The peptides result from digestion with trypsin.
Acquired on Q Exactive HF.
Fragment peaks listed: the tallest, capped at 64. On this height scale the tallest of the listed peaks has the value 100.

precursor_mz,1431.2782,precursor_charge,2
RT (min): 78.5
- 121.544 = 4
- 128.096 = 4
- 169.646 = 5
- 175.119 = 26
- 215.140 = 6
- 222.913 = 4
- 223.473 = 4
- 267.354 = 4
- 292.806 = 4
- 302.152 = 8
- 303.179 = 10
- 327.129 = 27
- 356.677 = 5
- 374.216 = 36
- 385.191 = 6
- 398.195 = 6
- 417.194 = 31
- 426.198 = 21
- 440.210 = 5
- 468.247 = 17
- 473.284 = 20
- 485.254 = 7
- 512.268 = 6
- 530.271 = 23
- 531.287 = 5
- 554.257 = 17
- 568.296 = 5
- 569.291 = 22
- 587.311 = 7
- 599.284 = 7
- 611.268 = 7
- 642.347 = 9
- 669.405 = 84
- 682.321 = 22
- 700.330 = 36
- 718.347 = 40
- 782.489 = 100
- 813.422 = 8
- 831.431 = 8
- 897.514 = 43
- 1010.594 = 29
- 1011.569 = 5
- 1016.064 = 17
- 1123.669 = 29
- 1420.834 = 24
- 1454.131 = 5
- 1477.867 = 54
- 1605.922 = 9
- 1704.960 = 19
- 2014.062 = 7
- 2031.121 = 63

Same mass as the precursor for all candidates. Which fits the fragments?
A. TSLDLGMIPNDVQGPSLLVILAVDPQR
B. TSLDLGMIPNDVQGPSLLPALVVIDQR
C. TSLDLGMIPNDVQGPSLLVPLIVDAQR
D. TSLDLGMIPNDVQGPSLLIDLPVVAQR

Candidate D, TSLDLGMIPNDVQGPSLLIDLPVVAQR. Count of matched b and y ions: 13 for A, 14 for B, 14 for C and 18 for D.

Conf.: high
Interpreted peaks: [(175.119, "y1"), (303.179, "y2"), (374.216, "y3"), (473.284, "y4"), (669.405, "y6"), (782.489, "y7"), (897.514, "y8"), (1010.594, "y9"), (1123.669, "y10"), (1420.834, "y13"), (1477.867, "y14"), (1605.922, "y15"), (2031.121, "y19"), (1016.064, "y19 2+"), (417.194, "b4"), (587.311, "b6"), (718.347, "b7"), (831.431, "b8"), (2014.062, "y19-NH3"), (512.268, "b5-H2O"), (569.291, "b6-H2O"), (700.330, "b7-H2O"), (813.422, "b8-H2O"), (302.152, "int. LGM"), (327.129, "int. PND"), (426.198, "int. PNDV"), (554.257, "int. PNDVQ")]